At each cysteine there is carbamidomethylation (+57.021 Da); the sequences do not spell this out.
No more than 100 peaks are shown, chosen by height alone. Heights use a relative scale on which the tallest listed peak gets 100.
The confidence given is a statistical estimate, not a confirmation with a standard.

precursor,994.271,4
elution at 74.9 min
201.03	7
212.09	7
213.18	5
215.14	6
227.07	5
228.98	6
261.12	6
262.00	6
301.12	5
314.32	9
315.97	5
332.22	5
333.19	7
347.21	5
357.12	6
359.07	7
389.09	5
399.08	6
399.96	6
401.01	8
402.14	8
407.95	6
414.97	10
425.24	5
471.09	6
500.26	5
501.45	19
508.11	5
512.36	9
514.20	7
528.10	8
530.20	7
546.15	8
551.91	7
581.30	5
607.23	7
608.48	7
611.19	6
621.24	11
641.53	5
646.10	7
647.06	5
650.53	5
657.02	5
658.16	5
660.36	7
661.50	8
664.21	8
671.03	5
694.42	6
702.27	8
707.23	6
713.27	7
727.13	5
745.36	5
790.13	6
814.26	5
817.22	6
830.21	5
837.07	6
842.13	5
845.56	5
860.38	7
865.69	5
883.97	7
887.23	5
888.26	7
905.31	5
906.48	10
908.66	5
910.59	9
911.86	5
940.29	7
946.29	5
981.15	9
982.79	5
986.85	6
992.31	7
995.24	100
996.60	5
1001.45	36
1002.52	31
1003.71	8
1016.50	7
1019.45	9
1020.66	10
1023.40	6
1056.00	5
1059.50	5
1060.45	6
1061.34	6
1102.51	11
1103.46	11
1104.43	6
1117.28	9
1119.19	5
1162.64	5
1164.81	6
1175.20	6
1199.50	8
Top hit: VTGHLLGVEIPNPSM[+15.9949]ISEEVIIVAEDLTPSDTAQLNR
Conf.: highly likely
Modified residues: oxidation on M15 | Chemical formula: C172H285N45O60S | Monoisotopic mass: 3973.0354 Da | Share of listed intensity explained: 16% | Cleavages seen: 10 of 36 | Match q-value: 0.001 | Protein: Phosphoenolpyruvate-protein phosphotransferase (ptsI, P08838) | Position in protein: 137-173 | Taxon: Bacillus subtilis | Order not shown by the fragments: V1-T2, G3-L5, G7-E9, P11-L27, P29-D31, T32-A33, L35-R37
Peak labels: 201.03 is b2, 402.14 is y3, 501.45 is y9^2, 508.11 is b5, 530.20 is y4, 621.24 is b6, 702.27 is y6, 906.48 is b9, 1001.45 is y9, 1019.45 is b10, 1102.51 is y10

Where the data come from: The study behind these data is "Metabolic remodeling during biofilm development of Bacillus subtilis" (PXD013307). The sample under study is from Bacillus subtilis subsp. subtilis NCIB 3610 = ATCC 6051 = DSM 10. The sample: strain: NCIB 3610; material: pellicle biofilm cells; time: 32 h. The proteins had been digested by trypsin. The data were collected using HCD fragmentation. MS2 resolution: low (0.5 m/z tolerance).